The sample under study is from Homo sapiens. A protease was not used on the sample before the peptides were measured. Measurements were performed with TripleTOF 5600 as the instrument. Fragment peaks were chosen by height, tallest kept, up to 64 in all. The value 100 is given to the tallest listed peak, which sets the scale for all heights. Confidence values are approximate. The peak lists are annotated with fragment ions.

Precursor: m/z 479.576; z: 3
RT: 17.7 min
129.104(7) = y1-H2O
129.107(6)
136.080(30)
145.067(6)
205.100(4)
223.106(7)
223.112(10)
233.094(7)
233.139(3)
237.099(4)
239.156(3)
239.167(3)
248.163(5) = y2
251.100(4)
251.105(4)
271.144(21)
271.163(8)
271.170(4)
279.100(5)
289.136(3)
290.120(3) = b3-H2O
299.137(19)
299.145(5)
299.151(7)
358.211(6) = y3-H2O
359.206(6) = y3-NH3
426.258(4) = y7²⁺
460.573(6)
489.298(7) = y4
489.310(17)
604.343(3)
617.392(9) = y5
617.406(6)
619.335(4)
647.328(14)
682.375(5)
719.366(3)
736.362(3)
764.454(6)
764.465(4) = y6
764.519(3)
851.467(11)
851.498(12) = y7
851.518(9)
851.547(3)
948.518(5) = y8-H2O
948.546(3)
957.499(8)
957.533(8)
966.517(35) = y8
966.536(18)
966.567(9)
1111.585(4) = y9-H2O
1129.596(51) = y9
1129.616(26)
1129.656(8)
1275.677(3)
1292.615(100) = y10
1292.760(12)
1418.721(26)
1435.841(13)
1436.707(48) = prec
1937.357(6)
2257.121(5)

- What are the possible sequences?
  1. GSYYDSFKLQTK 99%

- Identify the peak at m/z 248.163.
  Assignment for m/z 248.163: y2, i.e. the last 2 residues (TK), charge 1+.

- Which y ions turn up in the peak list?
  y2, y4, y5, y6, y7, y8, y9 and y10.

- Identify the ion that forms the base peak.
  The signal at m/z 1292.615 corresponds to y10, namely the last 10 residues (YYDSFKLQTK), charge 1+.